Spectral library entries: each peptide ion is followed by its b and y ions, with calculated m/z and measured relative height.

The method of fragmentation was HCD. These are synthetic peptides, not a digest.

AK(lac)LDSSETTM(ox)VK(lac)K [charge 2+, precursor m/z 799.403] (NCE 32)
```text
147.113 : 42 (y1)
272.160 : 100 (b2)
347.229 : 17 (y2)
385.245 : 8 (b3)
500.271 : 6 (b4)
593.333 : 1 (y4)
694.380 : 1 (y5)
763.885 : 1 (y12^2)
795.428 : 7 (y6)
924.471 : 2 (y7)
1011.503 : 9 (y8)
1098.535 : 13 (y9)
1213.562 : 21 (y10)
1326.646 : 43 (y11)
1451.693 : 2 (b12)
```

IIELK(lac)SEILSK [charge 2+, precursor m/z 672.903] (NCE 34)
```text
147.113 : 12 (y1)
227.175 : 56 (b2)
234.145 : 26 (y2)
347.229 : 25 (y3)
356.218 : 35 (b3)
438.755 : 6 (y7^2)
443.250 : 21 (b7^2)
460.313 : 20 (y4)
469.302 : 4 (b4)
495.298 : 7 (y8^2)
556.334 : 7 (b9^2)
589.356 : 9 (y5)
669.418 : 2 (b5)
676.388 : 67 (y6)
756.450 : 3 (b6)
876.504 : 50 (y7)
885.493 : 6 (b7)
989.588 : 49 (y8)
998.577 : 2 (b8)
1118.630 : 100 (y9)
1231.714 : 11 (y10)
```

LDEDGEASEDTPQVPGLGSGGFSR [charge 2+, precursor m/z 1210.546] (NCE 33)
```text
175.119 : 7 (y1)
610.294 : 4 (y6)
667.316 : 14 (y7)
934.474 : 100 (y10)
1033.542 : 8 (y11)
1258.654 : 33 (y13)
1359.702 : 6 (y14)
1690.803 : 5 (y17)
```

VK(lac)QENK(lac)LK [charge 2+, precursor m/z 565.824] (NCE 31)
```text
147.113 : 53 (y1)
260.197 : 16 (y2)
300.192 : 72 (b2)
428.250 : 15 (b3)
436.230 : 8 (b6^2)
460.313 : 9 (y3)
516.290 : 62 (y7^2)
574.356 : 17 (y4)
671.336 : 3 (b5)
703.398 : 37 (y5)
831.457 : 100 (y6)
871.452 : 5 (b6)
1031.573 : 27 (y7)
```

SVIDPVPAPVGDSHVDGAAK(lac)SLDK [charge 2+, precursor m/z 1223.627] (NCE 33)
```text
147.113 : 13 (y1)
187.108 : 59 (b2)
262.140 : 22 (y2)
300.192 : 8 (b3)
375.224 : 8 (y3)
415.219 : 39 (b4)
462.256 : 27 (y4)
512.271 : 33 (b5)
611.340 : 21 (b6)
662.372 : 16 (y5)
733.409 : 16 (y6)
785.889 : 7 (y15^2)
834.415 : 64 (y16^2)
861.468 : 46 (y8)
869.934 : 17 (y17^2)
918.460 : 100 (y18^2)
976.495 : 34 (y9)
1016.521 : 14 (y20^2)
1074.034 : 5 (y21^2)
1075.563 : 18 (y10)
1212.622 : 17 (y11)
1299.654 : 33 (y12)
1471.702 : 31 (y14)
1570.771 : 7 (y15)
1667.823 : 52 (y16)
1738.861 : 11 (y17)
1835.913 : 66 (y18)
```

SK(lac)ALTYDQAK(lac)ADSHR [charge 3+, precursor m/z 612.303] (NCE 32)
```text
156.593 : 2 (y2^2)
175.119 : 72 (y1)
288.155 : 100 (b2)
312.178 : 12 (y2)
359.193 : 88 (b3)
393.199 : 13 (y6^2)
399.210 : 59 (y3)
426.211 : 5 (b7^2)
472.277 : 18 (b4)
492.746 : 2 (y8^2)
514.237 : 40 (y4)
550.260 : 47 (y9^2)
573.324 : 21 (b5)
585.274 : 98 (y5)
631.792 : 42 (y10^2)
682.315 : 100 (y11^2)
738.857 : 27 (y12^2)
774.376 : 35 (y13^2)
785.390 : 62 (y6)
856.427 : 41 (y7)
874.434 : 13 (y14^2)
984.486 : 10 (y8)
1050.510 : 15 (b9)
1099.513 : 36 (y9)
1262.576 : 14 (y10)
1321.663 : 3 (b11)
1363.624 : 5 (y11)
1436.690 : 2 (b12)
```

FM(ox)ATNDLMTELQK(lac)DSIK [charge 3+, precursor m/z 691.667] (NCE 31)
```text
147.113 : 100 (y1)
260.197 : 40 (y2)
295.111 : 37 (b2)
347.229 : 27 (y3)
366.148 : 13 (b3)
462.256 : 38 (y4)
467.196 : 47 (b4)
567.306 : 8 (y9^2)
581.239 : 9 (b5)
662.372 : 41 (y5)
689.368 : 5 (y11^2)
696.266 : 76 (b6)
790.430 : 50 (y6)
809.350 : 28 (b7)
863.887 : 10 (b14^2)
903.515 : 30 (y7)
940.390 : 18 (b8)
963.463 : 19 (y16^2)
1032.557 : 15 (y8)
1041.438 : 4 (b9)
1133.605 : 33 (y9)
1264.645 : 11 (y10)
```

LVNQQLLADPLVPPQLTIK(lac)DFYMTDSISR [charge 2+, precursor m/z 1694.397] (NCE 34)
```text
175.119 : 14 (y1)
213.160 : 22 (b2)
327.203 : 17 (b3)
455.261 : 22 (b4)
462.267 : 100 (y4)
577.294 : 14 (y5)
583.320 : 34 (b5)
678.342 : 18 (y6)
696.404 : 71 (b6)
1042.522 : 18 (y17^2)
1119.514 : 83 (y9)
1234.541 : 19 (y10)
1434.657 : 21 (y11)
1889.931 : 16 (y15)
```

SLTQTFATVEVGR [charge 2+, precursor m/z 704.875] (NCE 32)
```text
175.119 : 14 (y1)
201.123 : 68 (b2)
232.140 : 27 (y2)
302.171 : 23 (b3)
330.687 : 1 (y6^2)
331.209 : 25 (y3)
430.230 : 5 (b4)
439.740 : 1 (y8^2)
460.251 : 34 (y4)
490.264 : 1 (y9^2)
531.277 : 13 (b5)
559.320 : 26 (y5)
604.817 : 1 (y11^2)
660.367 : 57 (y6)
661.359 : 23 (y12^2)
678.346 : 1 (b6)
731.405 : 91 (y7)
749.383 : 1 (b7)
850.430 : 1 (b8)
878.473 : 88 (y8)
979.521 : 100 (y9)
1078.542 : 1 (b10)
1107.579 : 27 (y10)
1208.627 : 22 (y11)
1321.711 : 1 (y12)
```

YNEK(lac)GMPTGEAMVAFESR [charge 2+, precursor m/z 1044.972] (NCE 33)
```text
175.119 : 12 (y1)
262.151 : 12 (y2)
278.114 : 13 (b2)
391.194 : 4 (y3)
407.156 : 8 (b3)
538.262 : 6 (y4)
590.253 : 1 (b10^2)
607.272 : 2 (b4)
609.299 : 12 (y5)
647.808 : 2 (y12^2)
664.294 : 4 (b5)
708.367 : 6 (y6)
795.334 : 2 (b6)
839.408 : 5 (y7)
910.445 : 11 (y8)
1039.488 : 3 (y9)
1096.509 : 11 (y10)
1197.557 : 7 (y11)
1294.610 : 100 (y12)
1425.650 : 7 (y13)
1482.672 : 29 (y14)
1682.788 : 4 (y15)
```

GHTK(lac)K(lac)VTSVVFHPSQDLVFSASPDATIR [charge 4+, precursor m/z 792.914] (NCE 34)
```text
175.119 : 58 (y1)
195.088 : 31 (b2)
288.203 : 14 (y2)
296.135 : 17 (b3)
336.687 : 26 (y6^2)
460.288 : 47 (y4)
496.251 : 8 (b4)
575.315 : 16 (y5)
672.367 : 100 (y6)
696.357 : 10 (y19^3)
696.362 : 10 (y13^2)
696.367 : 10 (b5)
759.400 : 63 (y7)
760.391 : 20 (y14^2)
795.436 : 17 (b6)
830.437 : 51 (y8)
917.469 : 55 (y9)
946.979 : 73 (b16^2)
994.497 : 25 (y18^2)
1003.521 : 64 (b17^2)
1053.055 : 42 (b18^2)
1064.537 : 55 (y10)
1181.652 : 13 (b10)
1328.721 : 14 (b11)
1465.780 : 21 (b12)
```

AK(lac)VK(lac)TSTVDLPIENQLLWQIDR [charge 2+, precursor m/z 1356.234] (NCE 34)
```text
175.119 : 42 (y1)
272.160 : 100 (b2)
290.146 : 12 (y2)
371.229 : 56 (b3)
403.230 : 12 (y3)
531.289 : 30 (y4)
571.345 : 15 (b4)
672.393 : 8 (b5)
717.368 : 37 (y5)
830.452 : 17 (y6)
860.472 : 2 (b7)
926.502 : 3 (y15^2)
943.536 : 11 (y7)
959.541 : 3 (b8)
1020.542 : 2 (y17^2)
1071.595 : 6 (y8)
1185.637 : 15 (y9)
1187.652 : 8 (b10)
1314.680 : 8 (y10)
1427.764 : 2 (y11)
1524.817 : 74 (y12)
1526.831 : 65 (b13)
1637.901 : 18 (y13)
1640.874 : 6 (b14)
1752.928 : 15 (y14)
1851.996 : 5 (y15)
1953.044 : 3 (y16)
```

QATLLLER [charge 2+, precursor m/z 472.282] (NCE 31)
```text
175.119 : 86 (y1)
200.103 : 30 (b2)
265.668 : 4 (y4^2)
301.151 : 18 (b3)
304.162 : 25 (y2)
408.253 : 2 (y7^2)
417.246 : 87 (y3)
530.330 : 100 (y4)
640.403 : 1 (b6)
643.414 : 49 (y5)
744.461 : 80 (y6)
769.445 : 3 (b7)
815.499 : 13 (y7)
```

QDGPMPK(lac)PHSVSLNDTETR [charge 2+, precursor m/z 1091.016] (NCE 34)
```text
175.119 : 8 (y1)
276.167 : 18 (y2)
506.257 : 24 (y4)
529.208 : 7 (b5)
678.331 : 10 (y12^2)
735.327 : 6 (y6)
826.916 : 15 (y14^2)
935.443 : 8 (y8)
969.473 : 15 (y17^2)
1034.511 : 12 (y9)
1121.543 : 25 (y10)
1355.655 : 100 (y12)
1652.824 : 22 (y14)
```